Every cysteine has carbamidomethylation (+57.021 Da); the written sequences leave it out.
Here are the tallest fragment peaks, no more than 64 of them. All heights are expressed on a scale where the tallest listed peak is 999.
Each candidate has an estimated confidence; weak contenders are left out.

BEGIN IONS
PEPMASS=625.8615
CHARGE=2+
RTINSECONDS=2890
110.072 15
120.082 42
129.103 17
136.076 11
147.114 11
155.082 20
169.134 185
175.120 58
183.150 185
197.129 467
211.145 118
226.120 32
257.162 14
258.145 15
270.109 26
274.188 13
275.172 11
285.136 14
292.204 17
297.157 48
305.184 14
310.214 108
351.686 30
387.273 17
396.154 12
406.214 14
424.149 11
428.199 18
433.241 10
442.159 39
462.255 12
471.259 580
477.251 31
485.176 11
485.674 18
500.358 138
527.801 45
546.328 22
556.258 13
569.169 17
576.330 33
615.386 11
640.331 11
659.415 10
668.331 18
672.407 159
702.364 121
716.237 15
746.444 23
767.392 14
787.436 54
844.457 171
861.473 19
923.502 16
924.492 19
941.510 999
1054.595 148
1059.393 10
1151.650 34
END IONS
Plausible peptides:
  VPLPGDGDLLVR: 99%
Chemical formula: C56H95N15O17
Calculated mass: 1249.7030 Da
Mass error: +4.3 ppm
From protein: Prostaglandin reductase 3 (PTGR3, Q8N4Q0)
Protein positions: 57-68
Observed mass: 1249.708 Da
Residues the ladder does not order: none
Peak assignments: 175.120 (y1) | 274.188 (y2) | 387.273 (y3) | 500.358 (y4) | 615.386 (y5) | 672.407 (y6) | 787.436 (y7) | 844.457 (y8) | 941.510 (y9) | 471.259 (y9(2+)) | 1054.595 (y10) | 527.801 (y10(2+)) | 1151.650 (y11) | 576.330 (y11(2+)) | 197.129 (b2) | 310.214 (b3) | 257.162 (y2-NH3) | 923.502 (y9-H2O) | 462.255 (y9-H2O(2+)) | 292.204 (b3-H2O) | 169.134 (a2) | 155.082 (internal PG) | 183.150 (internal PL-CO) | 211.145 (internal PL) | 270.109 (internal PGD) | 442.159 (internal PGDGD)

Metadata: The sample is from Homo sapiens. The peptide ions were fragmented by HCD.